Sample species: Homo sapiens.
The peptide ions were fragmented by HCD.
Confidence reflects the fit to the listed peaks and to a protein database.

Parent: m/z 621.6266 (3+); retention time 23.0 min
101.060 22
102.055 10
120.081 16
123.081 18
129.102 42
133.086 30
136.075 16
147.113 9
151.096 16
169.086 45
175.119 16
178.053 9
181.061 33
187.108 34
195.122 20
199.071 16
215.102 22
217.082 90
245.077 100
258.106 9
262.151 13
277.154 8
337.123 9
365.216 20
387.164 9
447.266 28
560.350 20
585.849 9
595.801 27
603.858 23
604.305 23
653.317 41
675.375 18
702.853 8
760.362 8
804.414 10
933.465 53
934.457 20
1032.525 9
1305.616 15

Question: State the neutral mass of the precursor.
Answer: Mass (neutral) 1861.858 Da, computed as (m/z − 1.00728) × 3.

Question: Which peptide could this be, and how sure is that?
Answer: DEVDVDGTVEEDLGKSR
Probability: 0.99

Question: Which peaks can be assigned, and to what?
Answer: y1 175.12, y2 262.15, y4 447.27, y5 560.35, y6 675.38, y7 804.41, y8 933.47, y9 1032.53, y11^2 595.80, y12 1305.62, y12^2 653.32, y13^2 702.85, y14^2 760.36, b2 245.08, a2 217.08, internal VD-28 187.11, internal VD 215.10, imm(E) 102.06